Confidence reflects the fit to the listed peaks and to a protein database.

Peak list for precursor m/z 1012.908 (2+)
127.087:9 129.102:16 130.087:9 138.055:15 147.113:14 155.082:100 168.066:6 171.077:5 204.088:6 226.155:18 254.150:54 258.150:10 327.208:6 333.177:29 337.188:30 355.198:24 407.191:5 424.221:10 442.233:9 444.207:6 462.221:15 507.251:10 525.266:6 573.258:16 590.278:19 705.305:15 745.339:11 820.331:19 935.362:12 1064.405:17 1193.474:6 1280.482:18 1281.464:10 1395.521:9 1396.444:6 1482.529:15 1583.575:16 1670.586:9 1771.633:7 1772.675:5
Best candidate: PGVTSTSDSEEDDDQEGEK
Est. probability: 0.99
Other possibilities: none
Chemical formula: C78H121N21O42 | Share of listed intensity explained: 87% | Source protein: PC4 and SFRS1-interacting protein (Psip1, Q812D1) | Organism: Rattus norvegicus | Neutral mass: 2023.801 Da
Annotated peaks:
* 127.087 = a2
* 129.102 = y1-H2O
* 130.087 = y1-NH3
* 147.113 = y1
* 155.082 = b2
* 226.155 = a3
* 254.150 = b3
* 258.150 = y2-H2O
* 333.177 = y3
* 337.188 = b4-H2O
* 355.198 = b4
* 424.221 = b5-H2O
* 442.233 = b5
* 444.207 = y4-H2O
* 462.221 = y4
* 525.266 = b6-H2O
* 573.258 = y5-NH3
* 590.278 = y5
* 705.305 = y6
* 745.339 = b8
* 820.331 = y7
* 935.362 = y8
* 1064.405 = y9
* 1280.482 = y11
* 1395.521 = y12
* 1482.529 = y13
* 1583.575 = y14
* 1670.586 = y15
* 1771.633 = y16

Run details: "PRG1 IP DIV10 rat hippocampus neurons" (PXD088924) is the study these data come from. The origin of the sample is Rattus norvegicus. The sample: material: primary hippocampal neurons, immunoprecipitate; time: 10 days in vitro. Proteins were proteolysed with trypsin. Instrument used: Q Exactive HF-X. Fragment m/z values are singly charged equivalents where a charge could be assigned, and as recorded otherwise.